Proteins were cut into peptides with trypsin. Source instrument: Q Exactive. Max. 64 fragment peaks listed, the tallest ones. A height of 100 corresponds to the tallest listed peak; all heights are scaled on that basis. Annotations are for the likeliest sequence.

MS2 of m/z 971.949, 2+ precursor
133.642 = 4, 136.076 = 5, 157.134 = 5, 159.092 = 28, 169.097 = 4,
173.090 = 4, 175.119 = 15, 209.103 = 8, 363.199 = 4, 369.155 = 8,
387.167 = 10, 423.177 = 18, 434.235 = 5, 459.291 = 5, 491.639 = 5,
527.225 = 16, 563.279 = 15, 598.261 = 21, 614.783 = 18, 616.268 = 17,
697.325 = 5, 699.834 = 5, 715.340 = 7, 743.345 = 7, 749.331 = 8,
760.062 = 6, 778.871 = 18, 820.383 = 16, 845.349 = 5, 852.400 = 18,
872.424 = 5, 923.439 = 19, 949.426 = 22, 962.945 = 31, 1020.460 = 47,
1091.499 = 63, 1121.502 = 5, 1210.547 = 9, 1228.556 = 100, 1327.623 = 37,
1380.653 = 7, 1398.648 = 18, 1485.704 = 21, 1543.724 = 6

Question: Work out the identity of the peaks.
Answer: 175.119 = y(1), 363.199 = y(3), 434.235 = y(4), 563.279 = y(5), 820.383 = y(8), 949.426 = y(9), 1020.460 = y(10), 1091.499 = y(11), 1228.556 = y(12), 614.783 = y(12) 2+, 1327.623 = y(13), 1398.648 = y(14), 699.834 = y(14) 2+, 1485.704 = y(15), 743.345 = y(15) 2+, 778.871 = y(16) 2+, 387.167 = b(3), 616.268 = b(6), 715.340 = b(7), 852.400 = b(8), 923.439 = b(9), 1210.547 = y(12)-H2O, 1380.653 = y(14)-H2O, 369.155 = b(3)-H2O, 527.225 = b(5)-H2O, 598.261 = b(6)-H2O, 697.325 = b(7)-H2O, 173.090 = a(2), 962.945 = precursor-H2O 2+, 209.103 = int(HA), 159.092 = immonium W

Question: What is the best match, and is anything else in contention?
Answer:
- EAWASAVHAAEAGEEATSR: very strong